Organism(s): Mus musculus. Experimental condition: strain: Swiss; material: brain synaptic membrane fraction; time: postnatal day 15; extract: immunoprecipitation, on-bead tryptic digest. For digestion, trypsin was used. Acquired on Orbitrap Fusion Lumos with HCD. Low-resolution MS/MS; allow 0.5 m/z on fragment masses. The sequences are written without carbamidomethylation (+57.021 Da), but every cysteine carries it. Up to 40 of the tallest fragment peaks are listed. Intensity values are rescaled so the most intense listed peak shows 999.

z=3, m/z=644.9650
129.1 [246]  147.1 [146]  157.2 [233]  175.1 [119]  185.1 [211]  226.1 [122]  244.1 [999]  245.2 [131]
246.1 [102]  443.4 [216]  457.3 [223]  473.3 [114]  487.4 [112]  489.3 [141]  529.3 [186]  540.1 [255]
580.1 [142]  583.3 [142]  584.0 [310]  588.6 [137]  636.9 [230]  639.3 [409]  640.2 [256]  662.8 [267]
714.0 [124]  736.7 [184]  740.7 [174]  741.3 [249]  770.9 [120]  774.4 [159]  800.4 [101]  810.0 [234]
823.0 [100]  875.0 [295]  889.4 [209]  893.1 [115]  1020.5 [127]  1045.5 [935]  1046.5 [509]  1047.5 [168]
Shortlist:
1) AIMHHEGHMDDGLNLSR [probable, 90%]
Modifications: none | Monoisotopic mass: 1931.8730 Da | Mass error: +0.1 ppm | Intensity explained: 47% | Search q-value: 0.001 | Source protein: Ryanodine receptor 2 (Ryr2, E9Q401) | Observed mass: 1931.873 Da
Interpreted peaks:
y2-H2O 244.1
p-H2O 3+ 639.3
y15 3+ 584.0
y15 2+ 875.0
y14 3+ 540.1
a2 or y1-H2O 157.2
b8 2+ 457.3
b2 185.1
y8 889.4
y13 2+ 740.7
y7 774.4
b10 2+ 580.1
y4 489.3
y9 1020.5
b13-H2O 2+ 714.0
b14-H2O 2+ 770.9
y1 175.1
y14-H2O 2+ 800.4